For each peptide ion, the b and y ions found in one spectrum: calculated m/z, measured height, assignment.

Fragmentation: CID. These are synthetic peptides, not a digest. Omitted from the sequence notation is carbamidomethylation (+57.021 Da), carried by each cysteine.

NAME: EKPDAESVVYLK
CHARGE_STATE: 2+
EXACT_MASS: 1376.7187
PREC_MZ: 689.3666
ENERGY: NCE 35
    379.172; 33 b7^2+
    423.260; 33 y3
    478.240; 49 b9^2+
    522.329; 33 y4
    560.798; 279 y10^2+
    624.845; 82 y11^2+
    708.429; 66 y6
    837.472; 49 y7
    908.509; 82 y8
    1023.536; 33 y9
    1120.589; 1000 y10
    1231.620; 33 b11
END

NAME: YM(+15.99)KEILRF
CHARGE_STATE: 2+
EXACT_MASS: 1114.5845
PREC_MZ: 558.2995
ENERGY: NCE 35
    166.086; 10 y1
    311.106; 240 b2
    322.187; 140 y2
    403.250; 240 y6^2+
    435.271; 220 y3
    439.201; 60 b3
    475.760; 440 b7^2+
    476.768; 270 y7^2+
    548.355; 420 y4
    568.244; 60 b4
    677.398; 580 y5
    681.328; 70 b5
    794.412; 60 b6
    805.493; 1000 y6
    950.513; 30 b7
END

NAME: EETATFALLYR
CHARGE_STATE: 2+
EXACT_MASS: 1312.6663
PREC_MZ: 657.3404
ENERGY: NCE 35
    259.092; 66 b2
    338.182; 763 y2
    360.140; 26 b3
    431.177; 39 b4
    451.266; 934 y3
    528.298; 66 y9^2+
    532.225; 66 b5
    564.350; 684 y4
    635.388; 881 y5
    679.293; 66 b6
    750.330; 66 b7
    782.456; 1000 y6
    863.415; 118 b8
    883.504; 776 y7
    954.541; 184 y8
    976.499; 171 b9
    1055.588; 316 y9
    1139.562; 53 b10
END

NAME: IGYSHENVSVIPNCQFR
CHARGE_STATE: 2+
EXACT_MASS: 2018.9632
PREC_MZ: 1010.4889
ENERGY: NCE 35
    558.267; 20 b5
    610.277; 10 y4
    687.310; 60 b6
    724.320; 10 y5
    800.388; 30 y13^2+
    801.353; 50 b7
    821.372; 1000 y6
    843.904; 20 y14^2+
    900.421; 220 b8
    925.436; 20 y15^2+
    934.456; 320 y7
    953.947; 20 y16^2+
    987.453; 40 b9
    1033.525; 80 y8
    1086.521; 170 b10
    1120.557; 320 y9
    1199.605; 560 b11
    1219.625; 60 y10
    1333.668; 120 y11
    1462.711; 70 y12
END

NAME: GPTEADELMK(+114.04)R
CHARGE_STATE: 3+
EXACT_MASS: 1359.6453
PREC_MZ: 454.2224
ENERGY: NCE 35
    155.081; 70 b2
    175.119; 70 y1
    209.132; 40 y2^2+
    256.129; 50 b3
    274.652; 220 y3^2+
    385.172; 70 b4
    395.716; 90 y5^2+
    417.257; 740 y2
    488.748; 530 y7^2+
    548.297; 780 y3
    553.269; 400 y8^2+
    571.236; 100 b6
    593.774; 20 b10^2+
    603.793; 1000 y9^2+
    652.319; 20 y10^2+
    661.381; 120 y4
    700.278; 210 b7
    790.424; 30 y5
    813.362; 130 b8
    905.451; 20 y6
    944.403; 10 b9
    976.488; 20 y7
END

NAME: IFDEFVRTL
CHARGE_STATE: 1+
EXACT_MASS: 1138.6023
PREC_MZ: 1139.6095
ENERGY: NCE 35
    376.187; 20 b3
    389.251; 10 y3
    488.319; 20 y4
    505.229; 20 b4
    635.388; 200 y5
    652.298; 30 b5
    751.366; 30 b6
    764.430; 1000 y6
    879.457; 100 y7
    907.467; 230 b7
    1008.515; 80 b8
    1026.526; 390 y8
END

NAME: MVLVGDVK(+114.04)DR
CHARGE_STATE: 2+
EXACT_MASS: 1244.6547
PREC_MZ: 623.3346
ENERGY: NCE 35
    231.116; 190 b2
    290.146; 30 y2
    344.200; 370 b3
    373.693; 20 y5^2+
    402.204; 10 y6^2+
    443.269; 190 b4
    451.738; 80 y7^2+
    500.290; 60 b5
    508.280; 680 y8^2+
    532.284; 190 y3
    536.279; 10 b9^2+
    557.814; 80 y9^2+
    615.317; 290 b6
    631.352; 120 y4
    714.385; 60 b7
    746.379; 180 y5
    803.401; 1000 y6
    902.469; 430 y7
    956.523; 60 b8
    1015.553; 210 y8
    1071.550; 50 b9
END

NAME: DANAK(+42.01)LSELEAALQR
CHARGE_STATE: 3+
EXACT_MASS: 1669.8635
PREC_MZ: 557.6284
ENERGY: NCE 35
    175.119; 140 y1
    187.071; 30 b2
    244.153; 100 y4^2+
    271.632; 60 b5^2+
    279.672; 60 y5^2+
    301.114; 40 b3
    303.178; 450 y2
    344.193; 30 y6^2+
    371.690; 80 b7^2+
    372.151; 80 b4
    400.735; 130 y7^2+
    416.262; 660 y3
    436.211; 100 b8^2+
    465.256; 100 y8^2+
    487.299; 620 y4
    492.753; 240 b9^2+
    508.772; 170 y9^2+
    542.257; 540 b5
    565.314; 30 y10^2+
    592.793; 710 b11^2+
    628.312; 1000 b12^2+
    650.367; 40 y11^2+
    655.341; 340 b6
    684.854; 790 b13^2+
    685.886; 150 y12^2+
    687.378; 360 y6
    742.373; 410 b7
    742.907; 100 y13^2+
    748.883; 80 b14^2+
    778.426; 90 y14^2+
    800.462; 110 y7
    871.416; 250 b8
    929.505; 20 y8
    984.500; 200 b9
    1016.537; 20 y9
    1113.542; 50 b10
    1184.579; 10 b11
    1255.616; 40 b12
END